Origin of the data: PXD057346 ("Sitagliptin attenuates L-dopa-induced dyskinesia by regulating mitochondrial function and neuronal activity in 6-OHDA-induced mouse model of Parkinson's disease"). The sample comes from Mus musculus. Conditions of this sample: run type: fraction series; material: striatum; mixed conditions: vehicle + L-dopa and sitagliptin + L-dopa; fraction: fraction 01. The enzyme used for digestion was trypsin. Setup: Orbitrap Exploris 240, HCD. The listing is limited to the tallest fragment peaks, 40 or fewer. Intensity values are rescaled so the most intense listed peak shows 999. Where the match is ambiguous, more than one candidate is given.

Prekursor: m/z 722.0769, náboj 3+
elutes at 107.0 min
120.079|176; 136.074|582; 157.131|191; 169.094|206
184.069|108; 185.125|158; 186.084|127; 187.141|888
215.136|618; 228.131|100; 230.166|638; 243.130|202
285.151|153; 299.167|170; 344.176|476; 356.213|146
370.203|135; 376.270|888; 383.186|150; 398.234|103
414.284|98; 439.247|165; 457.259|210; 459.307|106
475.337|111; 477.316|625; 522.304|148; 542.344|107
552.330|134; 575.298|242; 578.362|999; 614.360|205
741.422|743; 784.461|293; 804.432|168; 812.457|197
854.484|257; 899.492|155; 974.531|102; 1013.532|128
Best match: TLELLVNAIAINSAYTTK[TMT6plex], 99%
Modifications: a TMT 6/10/11-plex tag on K18 | Elemental formula: C95[13C]4H167N22[15N]O30 | Calculated monoisotopic mass: 2163.2354 Da | Bond coverage: 11 of 17 | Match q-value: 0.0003 | Source protein: Plasma membrane calcium-transporting ATPase 2 (Atp2b2, Q9R0K7) | Protein positions: 489-506
Ion assignments: imm Y (136.074) | int. AI-CO (157.131) | int. AI (185.125) | int. NA (186.084) | a2 (187.141) | b2 (215.136) | int. IN (228.131) | intact tag (230.166) | int. LE (243.130) | int. VNA (285.151) | int. NAI (299.167) | b3 (344.176) | int. LEL (356.213) | int. NAIA (370.203) | y1 (376.270) | int. LVNA (398.234) | b4-H2O (439.247) | b4 (457.259) | y2-H2O (459.307) | y2 (477.316) | b5-H2O (552.330) | y3 (578.362) | y4 (741.422) | y5 (812.457) | b8 (854.484) | y6 (899.492) | y7 (1013.532)